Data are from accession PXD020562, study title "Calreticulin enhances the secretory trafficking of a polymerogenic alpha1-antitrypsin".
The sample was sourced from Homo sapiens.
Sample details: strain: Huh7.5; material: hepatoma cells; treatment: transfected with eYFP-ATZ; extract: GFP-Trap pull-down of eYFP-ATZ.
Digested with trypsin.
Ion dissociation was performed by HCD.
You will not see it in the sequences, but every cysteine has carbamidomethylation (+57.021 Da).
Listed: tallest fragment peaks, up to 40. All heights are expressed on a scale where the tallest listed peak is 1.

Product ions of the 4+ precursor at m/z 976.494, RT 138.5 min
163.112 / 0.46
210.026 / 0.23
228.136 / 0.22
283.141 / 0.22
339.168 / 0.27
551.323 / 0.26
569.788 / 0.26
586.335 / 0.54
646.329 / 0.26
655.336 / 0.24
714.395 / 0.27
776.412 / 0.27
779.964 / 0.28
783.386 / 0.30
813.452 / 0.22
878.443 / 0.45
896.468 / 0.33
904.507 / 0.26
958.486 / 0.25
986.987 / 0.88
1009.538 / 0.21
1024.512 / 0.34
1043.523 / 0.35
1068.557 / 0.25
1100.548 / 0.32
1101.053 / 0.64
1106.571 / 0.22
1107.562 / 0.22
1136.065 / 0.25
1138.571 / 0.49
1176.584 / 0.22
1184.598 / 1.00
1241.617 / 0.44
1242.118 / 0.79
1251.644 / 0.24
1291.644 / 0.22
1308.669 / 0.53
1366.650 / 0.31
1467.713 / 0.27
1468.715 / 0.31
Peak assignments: none made
Peptide matches: no peptide assigned
Measured neutral mass: 3901.947 Da